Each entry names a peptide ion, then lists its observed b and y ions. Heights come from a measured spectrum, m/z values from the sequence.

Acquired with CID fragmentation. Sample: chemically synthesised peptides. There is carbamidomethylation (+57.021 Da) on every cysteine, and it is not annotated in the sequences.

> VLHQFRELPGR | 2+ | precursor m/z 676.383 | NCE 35
1177.648 = 30 b10
1139.607 = 2 y9
1120.626 = 1 b9
1023.573 = 93 b8
1002.548 = 6 y8
910.489 = 100 b7
874.489 = 8 y7
781.447 = 20 b6
727.421 = 5 y6
626.849 = 39 y10++
625.346 = 11 b5
589.327 = 12 b10++
571.320 = 31 y5
570.307 = 58 y9++
512.290 = 16 b8++
478.277 = 15 b4
455.748 = 4 b7++
442.277 = 100 y4
437.748 = 1 y7++
391.227 = 6 b6++
364.214 = 1 y6++
350.219 = 23 b3
329.193 = 43 y3
313.176 = 2 b5++
286.164 = 47 y5++
232.140 = 6 y2
213.160 = 3 b2

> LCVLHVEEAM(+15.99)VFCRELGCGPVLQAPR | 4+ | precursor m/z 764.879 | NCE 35
1444.696 = 1 b12
1357.650 = 1 b23++
1297.628 = 4 b11
1237.078 = 26 b21++
1217.587 = 1 y21++
1198.559 = 4 b10
1187.544 = 1 b20++
1167.630 = 2 y11
1139.018 = 94 b19++
1110.507 = 54 b18++
1103.532 = 2 y19++
1054.546 = 18 y10
1051.524 = 2 b9
1039.011 = 3 y18++
1030.492 = 45 b17++
1001.981 = 100 b16++
997.525 = 7 y9
981.808 = 4 y25+++
980.487 = 8 b8
961.466 = 1 b25+++
945.439 = 28 b15++
929.974 = 36 y16++
928.465 = 28 y24+++
905.436 = 20 b23+++
895.442 = 7 y23+++
880.918 = 61 b14++
880.440 = 61 y15++
862.749 = 31 b22+++
857.747 = 4 y22+++
851.444 = 2 b7
837.494 = 29 y8
812.061 = 3 y21+++
806.906 = 21 y14++
802.867 = 9 b13++
792.032 = 11 b20+++
780.473 = 67 y7
740.674 = 14 b18+++
726.891 = 11 y13++
722.852 = 14 b12++
722.402 = 14 b6
693.010 = 18 y18+++
687.330 = 26 b17+++
683.420 = 20 y6
669.330 = 11 y17+++
668.323 = 36 b16+++
649.318 = 31 b11++
648.840 = 6 y12++
630.628 = 20 b15+++
623.333 = 4 b5
620.319 = 3 y16+++
599.783 = 13 b10++
587.614 = 8 b14+++
587.296 = 8 y15+++
584.352 = 71 y5
584.319 = 71 y11++
538.273 = 3 y14+++
527.777 = 34 y10++
526.266 = 8 b9++
499.266 = 13 y9++
486.274 = 4 b4
484.930 = 3 y13+++
471.267 = 53 y4
426.226 = 3 b7++
419.251 = 20 y8++
390.740 = 50 y7++
373.190 = 4 b3
343.209 = 22 y3
342.214 = 2 y6++
312.170 = 1 b5++
292.679 = 4 y5++
274.122 = 2 b2
272.172 = 7 y2

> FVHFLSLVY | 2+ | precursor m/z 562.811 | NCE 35
943.540 = 100 b8
878.477 = 1 y7
844.472 = 24 b7
741.418 = 1 y6
731.388 = 3 b6
644.355 = 6 b5
594.350 = 1 y5
531.271 = 1 b4
481.266 = 3 y4
472.274 = 66 b8++
422.739 = 8 b7++
394.234 = 1 y3
384.203 = 2 b3
366.197 = 1 b6++
281.150 = 11 y2
247.144 = 1 b2
182.081 = 28 y1

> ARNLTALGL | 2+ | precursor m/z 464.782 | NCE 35
797.463 = 26 b8
740.441 = 100 b7
701.419 = 2 y7
627.357 = 33 b6
587.376 = 1 y6
556.320 = 15 b5
474.292 = 4 y5
429.264 = 1 y8++
399.235 = 43 b8++
373.245 = 11 y4
370.724 = 12 b7++
342.188 = 2 b3
314.182 = 1 b6++
302.207 = 18 y3
228.146 = 2 b2
228.140 = 2 b4++
189.123 = 43 y2
132.102 = 1 y1

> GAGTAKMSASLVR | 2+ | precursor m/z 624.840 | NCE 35
1120.614 = 5 y11
1074.561 = 10 b12
1063.593 = 2 y10
975.493 = 6 b11
962.545 = 26 y9
891.508 = 52 y8
862.409 = 4 b10
775.377 = 5 b9
763.413 = 100 y7
704.340 = 7 b8
632.373 = 45 y6
617.308 = 33 b7
596.329 = 12 y12++
560.811 = 30 y11++
545.341 = 19 y5
537.784 = 5 b12++
532.300 = 10 y10++
488.250 = 2 b11++
486.267 = 8 b6
481.776 = 13 y9++
474.303 = 10 y4
446.258 = 14 y8++
431.708 = 1 b10++
388.192 = 2 b9++
387.271 = 3 y3
382.210 = 1 y7++
358.172 = 11 b5
309.157 = 1 b7++
287.135 = 3 b4
274.187 = 2 y2
186.087 = 1 b3
175.119 = 1 y1

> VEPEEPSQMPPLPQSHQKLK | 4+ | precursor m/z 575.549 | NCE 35
1027.440 = 9 b9
987.509 = 1 y17++
965.553 = 1 y8
896.400 = 25 b8
892.420 = 1 b16++
868.500 = 1 y7
858.467 = 1 y15++
809.940 = 3 y14++
768.341 = 5 b7
766.424 = 12 y13++
740.441 = 2 y6
734.040 = 1 y19+++
718.361 = 1 b19+++
702.395 = 25 y12++
691.026 = 100 y18+++
681.309 = 1 b6
680.667 = 2 b18+++
658.675 = 1 y17+++
636.875 = 77 y11++
588.348 = 8 y10++
584.256 = 9 b5
540.296 = 5 y14+++
516.350 = 1 y4
511.285 = 10 y13+++
483.280 = 4 y8++
468.599 = 7 y12+++
455.214 = 1 b4
434.754 = 1 y7++
424.919 = 44 y11+++
392.568 = 1 y10+++
388.292 = 1 y3
370.724 = 2 y6++
360.217 = 1 y9+++
326.171 = 1 b3
322.522 = 1 y8+++
290.171 = 1 y7+++
260.197 = 1 y2
229.118 = 15 b2

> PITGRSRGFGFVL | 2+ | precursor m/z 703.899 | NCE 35
1309.738 = 1 y12
1275.696 = 1 b12
1196.653 = 4 y11
1176.627 = 2 b11
1095.606 = 2 y10
1038.584 = 1 y9
1029.559 = 1 b10
972.537 = 1 b9
882.483 = 34 y8
825.469 = 3 b8
795.451 = 10 y7
768.448 = 17 b7
655.372 = 14 y12++
639.350 = 15 y6
638.352 = 100 b12++
612.346 = 5 b6
598.830 = 25 y11++
588.817 = 55 b11++
582.329 = 3 y5
548.307 = 11 y10++
525.314 = 17 b5
519.796 = 5 y9++
515.283 = 19 b10++
486.772 = 5 b9++
441.745 = 3 y8++
435.260 = 2 y4
413.238 = 6 b8++
398.229 = 1 y7++
384.727 = 8 b7++
378.239 = 1 y3
369.213 = 2 b4
312.192 = 6 b3
231.170 = 4 y2
211.144 = 5 b2

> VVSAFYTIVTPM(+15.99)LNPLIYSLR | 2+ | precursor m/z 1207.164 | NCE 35
1910.046 = 1 y16
1876.029 = 5 b17
1762.945 = 1 b16
1746.982 = 5 y15
1649.861 = 1 b15
1645.935 = 5 y14
1552.808 = 4 b14
1532.850 = 41 y13
1438.765 = 2 b13
1433.782 = 70 y12
1332.734 = 100 y11
1325.681 = 1 b12
1235.682 = 1 y10
1178.646 = 2 b11
1157.629 = 1 y20++
1108.095 = 4 y19++
1088.646 = 2 y9
1081.593 = 12 b10
1064.579 = 12 y18++
1029.061 = 1 y17++
980.545 = 8 b9
975.562 = 6 y8
955.526 = 1 y16++
881.477 = 10 b8
861.519 = 11 y7
823.471 = 1 y14++
768.393 = 2 b7
764.466 = 10 y6
717.395 = 1 y12++
667.345 = 2 b6
651.382 = 3 y5
618.344 = 1 y10++
538.298 = 9 y4
504.282 = 1 b5
375.235 = 2 y3
357.213 = 1 b4

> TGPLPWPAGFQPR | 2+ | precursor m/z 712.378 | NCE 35
1322.700 = 1 y12
1265.679 = 1 y11
1249.636 = 1 b12
1168.626 = 2 y10
1152.584 = 3 b11
1055.542 = 100 y9
1024.525 = 2 b10
958.489 = 7 y8
877.457 = 2 b9
820.435 = 2 b8
772.410 = 47 y7
749.398 = 1 b7
675.357 = 2 y6
661.854 = 3 y12++
652.345 = 14 b6
633.343 = 19 y11++
604.320 = 4 y5
584.817 = 1 y10++
547.299 = 1 y4
528.275 = 20 y9++
479.748 = 1 y8++
466.266 = 2 b5
400.230 = 2 y3
386.709 = 1 y7++
369.213 = 9 b4
338.182 = 1 y6++
272.172 = 2 y2
256.129 = 6 b3